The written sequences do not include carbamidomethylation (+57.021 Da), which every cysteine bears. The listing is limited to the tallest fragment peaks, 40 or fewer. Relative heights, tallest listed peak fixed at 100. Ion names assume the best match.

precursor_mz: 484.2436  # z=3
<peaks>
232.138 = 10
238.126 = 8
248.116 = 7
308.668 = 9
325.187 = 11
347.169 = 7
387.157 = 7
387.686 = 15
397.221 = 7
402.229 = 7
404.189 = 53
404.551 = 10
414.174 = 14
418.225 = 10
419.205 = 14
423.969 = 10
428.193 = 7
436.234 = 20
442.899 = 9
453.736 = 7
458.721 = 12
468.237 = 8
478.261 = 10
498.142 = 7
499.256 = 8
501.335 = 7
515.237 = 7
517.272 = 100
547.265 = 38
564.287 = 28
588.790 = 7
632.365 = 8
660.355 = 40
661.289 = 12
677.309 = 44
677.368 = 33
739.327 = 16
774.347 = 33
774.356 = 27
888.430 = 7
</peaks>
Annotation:
y2 232.138
y3 347.169
y4 404.189
y5 517.272
y6 677.309
y7 774.356
y7^2 387.686
b4 436.234
b5 564.287
b6 677.368
y4-NH3 387.157
y5-H2O 499.256
b4-H2O 418.225
b4-NH3 419.205
b5-NH3 547.265
b6-NH3 660.355
b8-H2O^2 458.721
What it could be: {"QGIHQLPCIGDGR": "confident, 99%"}
Mods: only the fixed ones
Chemical formula: C60H99N21O19S
Theoretical neutral mass: 1449.7147 Da
Mass error: -3.9 ppm
Intensity explained: 67%
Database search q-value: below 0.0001
Source protein: Dihydroxy-acid dehydratase (CA606_06105, A0A290MWG7)
Position in protein: 479-491
Neutral mass: 1449.709 Da
Order taken from the database: Q1-H4, G12-R13

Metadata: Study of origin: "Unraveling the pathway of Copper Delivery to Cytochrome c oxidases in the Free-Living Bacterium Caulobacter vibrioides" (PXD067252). The sample under study is from Caulobacter vibrioides NA1000. Conditions of this sample: strain: NA1000; material: whole cells. Proteolysis was carried out with trypsin. For these measurements the instrument was timsTOF Pro.